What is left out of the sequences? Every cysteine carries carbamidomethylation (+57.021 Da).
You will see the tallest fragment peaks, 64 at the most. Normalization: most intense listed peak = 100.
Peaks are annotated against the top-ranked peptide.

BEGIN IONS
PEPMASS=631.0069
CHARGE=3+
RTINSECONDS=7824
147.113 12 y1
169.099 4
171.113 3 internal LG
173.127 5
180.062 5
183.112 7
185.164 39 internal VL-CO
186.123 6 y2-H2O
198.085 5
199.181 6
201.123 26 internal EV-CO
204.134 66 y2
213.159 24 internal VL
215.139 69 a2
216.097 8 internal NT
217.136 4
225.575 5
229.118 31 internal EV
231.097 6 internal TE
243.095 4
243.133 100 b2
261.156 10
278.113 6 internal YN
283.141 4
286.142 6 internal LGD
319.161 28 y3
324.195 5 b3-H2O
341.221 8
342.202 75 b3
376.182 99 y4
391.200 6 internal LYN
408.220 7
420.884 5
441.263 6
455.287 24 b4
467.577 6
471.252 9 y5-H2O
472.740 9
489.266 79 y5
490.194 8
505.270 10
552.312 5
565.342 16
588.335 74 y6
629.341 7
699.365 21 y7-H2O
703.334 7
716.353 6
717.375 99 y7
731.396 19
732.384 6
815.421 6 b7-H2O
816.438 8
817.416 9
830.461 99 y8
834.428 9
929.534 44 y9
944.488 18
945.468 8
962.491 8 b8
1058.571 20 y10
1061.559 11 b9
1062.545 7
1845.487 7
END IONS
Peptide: IEVLYNTEVIEVLGDGK
Confidence in the match: very strong
Elemental formula: C85H139N19O29
Theoretical neutral mass: 1889.9986 Da
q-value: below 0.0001
Protein: Thioredoxin reductase (trxB, Q6MQT7)
Observed mass: 1889.999 Da
Residues the ladder does not order: I1-E2, Y5-T7

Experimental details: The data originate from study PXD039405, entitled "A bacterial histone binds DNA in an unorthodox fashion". Sample conditions: organism: Bdellovibrio bacteriovorus; material: cells; extract: whole cell extract; method: Q Exactive, HCD, 120 min gradient. Protein cleavage by trypsin. MS/MS fragmentation: HCD.